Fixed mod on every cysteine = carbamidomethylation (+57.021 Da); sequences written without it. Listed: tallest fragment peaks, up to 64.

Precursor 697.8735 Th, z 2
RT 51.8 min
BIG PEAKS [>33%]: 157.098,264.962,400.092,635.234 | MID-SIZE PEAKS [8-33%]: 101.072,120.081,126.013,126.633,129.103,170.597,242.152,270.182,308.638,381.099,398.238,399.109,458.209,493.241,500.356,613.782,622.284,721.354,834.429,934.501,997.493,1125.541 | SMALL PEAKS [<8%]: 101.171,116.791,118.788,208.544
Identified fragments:
- 157.098: b1+
- 129.103: a1+
- 721.354: y6+
- 997.493: y8+
- 270.182: b2+
- 622.284: y5+
- 398.238: b3+
- 1125.541: y9+
- 834.429: y7+
- 493.241: y4+
- 101.072: immonium Q
Putative IDs: {"[+43.0058]-IIQYIVEM[+15.9949]QAK": 0.85, "none of these": 0.15}
Elemental formula: C62H103N15O19S | Precursor mass error: +3.5 ppm | Matched intensity: 36% | Bond coverage: 7 of 10 | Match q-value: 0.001 | Order not fixed by the main ion series: M8-K11

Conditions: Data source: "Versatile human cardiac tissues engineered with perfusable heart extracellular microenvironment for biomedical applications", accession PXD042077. The sample material stems from Sus scrofa domesticus. Experimental condition: material: decellularized heart extracellular matrix hydrogel. The enzyme used for digestion was trypsin. Mass spectrometer Q Exactive HF, fragmentation HCD.